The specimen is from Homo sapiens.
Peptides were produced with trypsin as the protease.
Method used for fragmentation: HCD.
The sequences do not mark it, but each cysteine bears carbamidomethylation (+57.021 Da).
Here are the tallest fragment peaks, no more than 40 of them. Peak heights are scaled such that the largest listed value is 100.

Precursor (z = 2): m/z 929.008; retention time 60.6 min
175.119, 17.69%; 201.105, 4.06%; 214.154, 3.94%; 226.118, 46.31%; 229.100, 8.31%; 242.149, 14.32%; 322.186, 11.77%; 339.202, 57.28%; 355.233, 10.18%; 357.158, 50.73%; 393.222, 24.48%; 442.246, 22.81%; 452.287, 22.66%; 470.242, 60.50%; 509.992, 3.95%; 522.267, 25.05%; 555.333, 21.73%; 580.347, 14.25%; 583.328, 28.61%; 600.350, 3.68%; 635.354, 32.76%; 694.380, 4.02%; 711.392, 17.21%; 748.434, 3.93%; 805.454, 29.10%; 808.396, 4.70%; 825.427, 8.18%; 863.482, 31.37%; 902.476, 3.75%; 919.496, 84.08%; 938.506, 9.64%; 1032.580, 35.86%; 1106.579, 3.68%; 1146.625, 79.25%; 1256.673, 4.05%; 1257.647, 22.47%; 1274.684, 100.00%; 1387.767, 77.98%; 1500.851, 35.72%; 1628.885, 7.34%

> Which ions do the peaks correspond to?
175.119: y1; 201.105: a2; 214.154: int QL-CO; 226.118: int PQ; 229.100: b2; 242.149: int QL; 322.186: y2; 339.202: int PQL; 355.233: int QLL; 357.158: b3; 393.222: y3; 442.246: a4; 452.287: int PQLL; 470.242: b4; 522.267: y4; 555.333: a5; 580.347: int PQLLQ; 583.328: b5; 635.354: y5; 694.380: y12^2; 748.434: y6; 805.454: y7; 808.396: b7-NH3; 825.427: b7; 863.482: y15^2; 902.476: y8-NH3; 919.496: y8; 938.506: b8; 1032.580: y9; 1146.625: y10; 1256.673: y11-H2O; 1257.647: y11-NH3; 1274.684: y11; 1387.767: y12; 1500.851: y13

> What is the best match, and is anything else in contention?
  MPQLLQNINGIIEAFR (prob. 99%)

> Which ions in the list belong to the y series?
y1, y2, y3, y4, y5, y6, y7, y8, y9, y10, y11, y12, y13 and y15.